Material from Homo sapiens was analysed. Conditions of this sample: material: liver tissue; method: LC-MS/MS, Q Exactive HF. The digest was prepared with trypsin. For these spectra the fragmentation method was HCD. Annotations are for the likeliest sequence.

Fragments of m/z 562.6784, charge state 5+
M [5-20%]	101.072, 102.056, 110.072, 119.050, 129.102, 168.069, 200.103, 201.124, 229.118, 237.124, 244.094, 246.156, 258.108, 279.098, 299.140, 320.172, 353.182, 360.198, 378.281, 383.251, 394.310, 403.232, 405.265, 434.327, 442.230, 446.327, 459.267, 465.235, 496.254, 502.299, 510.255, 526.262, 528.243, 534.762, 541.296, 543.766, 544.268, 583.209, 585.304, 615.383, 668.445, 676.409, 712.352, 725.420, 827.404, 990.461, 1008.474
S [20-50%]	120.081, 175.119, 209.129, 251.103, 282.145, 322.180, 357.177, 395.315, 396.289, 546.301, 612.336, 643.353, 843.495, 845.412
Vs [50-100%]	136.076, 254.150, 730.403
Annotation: [(175.119, "y1 +R"), (246.156, "y2 +A"), (360.198, "y3 +N"), (459.267, "y4 +V"), (546.301, "y5 +S"), (643.353, "y6 +P"), (322.180, "y6(2+)"), (845.412, "y8 +DS"), (1008.474, "y9 +Y"), (229.118, "b2 +VE"), (357.177, "b3 +Q"), (541.296, "b5 +IA"), (612.336, "b6 +A"), (725.420, "b7 +I"), (827.404, "y8-H2O"), (990.461, "y9-H2O"), (201.124, "a2"), (442.230, "internal-EQIA"), (101.072, "Imm-Q"), (102.056, "Imm-E"), (136.076, "Imm-Y")]
Likeliest peptide: VEQIAAIAQELN[+0.9840]ELDYYDSPSVNAR
Confidence: very low
Next best: VEQIAAIAQELNELDYYDSPSVNAR as its M+1 isotope (very low); VEQIAAIAQ[+0.9840]ELNELDYYDSPSVNAR (very low)
Protein: Alpha-actinin-1 (ACTN1, P12814)
Organism: Homo sapiens
Precursor neutral mass: 2808.356 Da